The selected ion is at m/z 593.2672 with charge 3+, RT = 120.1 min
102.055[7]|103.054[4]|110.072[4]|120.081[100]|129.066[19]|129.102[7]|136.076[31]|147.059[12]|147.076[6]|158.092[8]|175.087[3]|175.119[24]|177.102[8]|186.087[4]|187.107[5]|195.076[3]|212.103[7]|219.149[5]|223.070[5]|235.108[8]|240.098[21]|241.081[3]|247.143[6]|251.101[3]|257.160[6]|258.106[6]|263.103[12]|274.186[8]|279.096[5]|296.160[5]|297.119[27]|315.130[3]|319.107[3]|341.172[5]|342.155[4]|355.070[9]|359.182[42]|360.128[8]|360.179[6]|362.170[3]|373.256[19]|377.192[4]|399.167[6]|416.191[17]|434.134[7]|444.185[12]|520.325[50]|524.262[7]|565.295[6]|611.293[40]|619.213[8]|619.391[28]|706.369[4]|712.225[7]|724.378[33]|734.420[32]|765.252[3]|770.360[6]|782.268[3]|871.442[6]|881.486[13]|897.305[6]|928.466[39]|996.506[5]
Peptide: NAC[Propionamide]GSDYDFDVFVVR
Confidence: strong
Next best: none
Molecular formula: C78H112N20O26S | Monoisotopic mass: 1776.7777 Da | Intensity explained: 50% | Cleavages seen: 11 of 14 | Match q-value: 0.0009 | Species: Mus musculus | Residues the ladder does not order: N1-A2, G4-D6
Interpreted peaks: 120.081 -> immonium F | 520.325 -> y4 | 734.420 -> y6 | 136.076 -> immonium Y | 619.391 -> y5 | 175.119 -> y1 | 373.256 -> y3 | 881.486 -> y7 | 263.103 -> internal-DF | 235.108 -> internal-DF-CO | 619.213 -> b6 | 360.128 -> b3 | 158.092 -> a2 | 274.186 -> y2 | 434.134 -> internal-C[Propionamide]GSD | 897.305 -> b8 | 257.160 -> y2-NH3 | 247.143 -> internal-VF | 219.149 -> internal-VF-CO | 279.096 -> internal-DY | 996.506 -> y8 | 186.087 -> b2 | 362.170 -> internal-FDV | 319.107 -> internal-C[Propionamide]GS | 251.101 -> internal-DY-CO | 782.268 -> b7 | 765.252 -> b7-NH3

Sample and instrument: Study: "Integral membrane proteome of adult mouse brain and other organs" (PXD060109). The sample material stems from Mus musculus. Sample conditions: genotype: wild type; material: heart; extract: integral membrane fraction (carbonate-extracted); time: adult. Proteins were cut into peptides with trypsin.